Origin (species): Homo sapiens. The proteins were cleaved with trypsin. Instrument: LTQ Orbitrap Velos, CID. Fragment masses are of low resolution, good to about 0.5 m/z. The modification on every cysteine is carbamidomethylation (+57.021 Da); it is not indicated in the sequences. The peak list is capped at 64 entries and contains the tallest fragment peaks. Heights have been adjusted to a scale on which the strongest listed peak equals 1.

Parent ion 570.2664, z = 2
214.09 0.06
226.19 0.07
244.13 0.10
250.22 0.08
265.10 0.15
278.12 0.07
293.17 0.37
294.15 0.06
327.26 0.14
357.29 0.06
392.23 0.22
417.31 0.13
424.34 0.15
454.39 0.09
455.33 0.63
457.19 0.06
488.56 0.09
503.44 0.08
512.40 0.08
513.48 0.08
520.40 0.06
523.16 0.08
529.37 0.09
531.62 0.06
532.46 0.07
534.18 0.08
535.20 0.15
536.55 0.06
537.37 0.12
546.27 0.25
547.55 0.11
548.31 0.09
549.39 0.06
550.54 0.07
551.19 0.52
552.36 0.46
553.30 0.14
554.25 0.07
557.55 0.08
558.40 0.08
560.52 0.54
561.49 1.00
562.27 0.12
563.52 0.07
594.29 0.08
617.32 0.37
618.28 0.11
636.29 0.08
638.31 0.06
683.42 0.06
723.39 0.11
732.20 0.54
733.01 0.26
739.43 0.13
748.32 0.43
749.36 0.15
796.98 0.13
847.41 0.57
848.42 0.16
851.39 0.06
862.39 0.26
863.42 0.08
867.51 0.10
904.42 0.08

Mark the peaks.
y3 (417.31), y4 (546.27), y5 (617.32), y6 (748.32), y7 (847.41), y7²⁺ (424.34), b2 (293.17), b3 (392.23), b4 (523.16), b5 (594.29), b6 (723.39), b7 (851.39), a2 (265.10), parent-H2O²⁺ (561.49), y5 isotope (618.28), y6 isotope (749.36), y7 isotope (848.42)

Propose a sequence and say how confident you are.
YEVMAEQNR
Estimated probability: 99%

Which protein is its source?
Keratin, type I cytoskeletal 19 (KRT19, P08727), residues 256 to 264.

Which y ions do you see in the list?
y3, y4, y5, y6 and y7.

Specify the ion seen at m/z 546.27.
m/z 546.27 is due to y4, that is, the last 4 residues (EQNR), charge 1+.

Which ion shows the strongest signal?
Ion: parent-H2O²⁺. m/z: 561.49. Corresponds to the whole peptide after loss of water.